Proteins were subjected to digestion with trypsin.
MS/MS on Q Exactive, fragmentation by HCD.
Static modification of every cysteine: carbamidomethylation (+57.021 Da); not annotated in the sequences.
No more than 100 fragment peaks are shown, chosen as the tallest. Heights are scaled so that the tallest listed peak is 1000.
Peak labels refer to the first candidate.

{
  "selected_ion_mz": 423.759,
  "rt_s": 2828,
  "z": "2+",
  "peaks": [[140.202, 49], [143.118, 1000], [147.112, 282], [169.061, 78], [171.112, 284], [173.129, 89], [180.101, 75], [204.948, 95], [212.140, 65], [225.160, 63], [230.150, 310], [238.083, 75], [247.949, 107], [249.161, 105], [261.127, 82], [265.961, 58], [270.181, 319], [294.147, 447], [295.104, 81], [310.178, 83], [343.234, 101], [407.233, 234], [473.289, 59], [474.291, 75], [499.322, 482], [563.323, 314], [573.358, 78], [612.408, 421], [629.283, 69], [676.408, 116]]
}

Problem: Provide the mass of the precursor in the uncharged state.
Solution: By the relation M = (m/z − 1.00728) × 2, M is 845.503 Da.

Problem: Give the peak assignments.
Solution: 147.11 -> y1 +K, 294.15 -> y2 +M[Oxidation], 407.23 -> y3 +L, 563.32 -> y5 +GV, 676.41 -> y6 +I, 171.11 -> b2 +AV, 230.15 -> y2-CH4SO, 343.23 -> y3-CH4SO, 499.32 -> y5-CH4SO, 612.41 -> y6-CH4SO, 143.12 -> a2, 261.13 -> internal-LM[Oxidation], 270.18 -> internal-VIG

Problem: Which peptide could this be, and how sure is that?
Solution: AVIGVLM[Oxidation]K
Match confidence: 99%

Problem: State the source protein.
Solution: Carbonic anhydrase 1 (CA1, P00915), residues 143 to 150.